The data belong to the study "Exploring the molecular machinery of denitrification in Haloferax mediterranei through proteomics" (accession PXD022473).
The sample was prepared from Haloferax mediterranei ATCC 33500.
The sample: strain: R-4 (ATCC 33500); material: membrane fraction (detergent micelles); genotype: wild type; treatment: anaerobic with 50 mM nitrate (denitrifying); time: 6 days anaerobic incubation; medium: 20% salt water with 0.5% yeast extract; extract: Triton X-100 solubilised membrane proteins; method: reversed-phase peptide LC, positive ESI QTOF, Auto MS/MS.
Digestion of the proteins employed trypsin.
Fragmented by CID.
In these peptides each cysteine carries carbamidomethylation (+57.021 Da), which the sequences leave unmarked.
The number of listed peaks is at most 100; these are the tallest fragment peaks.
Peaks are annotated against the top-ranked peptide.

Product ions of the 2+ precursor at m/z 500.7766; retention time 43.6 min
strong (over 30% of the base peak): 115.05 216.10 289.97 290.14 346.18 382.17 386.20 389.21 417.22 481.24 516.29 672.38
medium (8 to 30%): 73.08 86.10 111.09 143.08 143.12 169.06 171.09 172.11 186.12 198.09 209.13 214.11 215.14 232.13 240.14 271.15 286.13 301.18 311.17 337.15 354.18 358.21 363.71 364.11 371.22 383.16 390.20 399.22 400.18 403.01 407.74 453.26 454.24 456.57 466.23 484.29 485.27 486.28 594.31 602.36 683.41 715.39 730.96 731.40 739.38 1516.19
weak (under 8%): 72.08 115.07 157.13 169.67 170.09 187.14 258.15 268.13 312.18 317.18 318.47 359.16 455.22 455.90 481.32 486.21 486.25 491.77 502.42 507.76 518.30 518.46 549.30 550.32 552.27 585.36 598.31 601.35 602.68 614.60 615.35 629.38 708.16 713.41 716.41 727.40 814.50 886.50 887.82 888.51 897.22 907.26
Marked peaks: 72.08 = V immonium, 86.10 = L/I immonium, 115.05 = b1, 198.09 = b2-H2O, 216.10 = b2, 301.18 = a3, 311.17 = b3-H2O, 346.18 = y4, 358.21 = a4, 386.20 = b4, 417.22 = y5, 485.27 = b5, 491.77 = p-H2O^2, 516.29 = y6, 615.35 = y7, 672.38 = y8, 886.50 = y10
Candidate: [Carbamyl]-ATIGVVAGGGR (90%)
Mods: carbamylation on the N-terminus
Chemical formula: C41H73N15O14
Calculated mass: 999.5461 Da
Error: -7.5 ppm
Backbone bonds with an ion: 7 of 10
Protein match: Large ribosomal subunit protein uL2 (rpl2P, I3R7Q6)
Protein positions: 154-164
Taxon: Haloferax mediterranei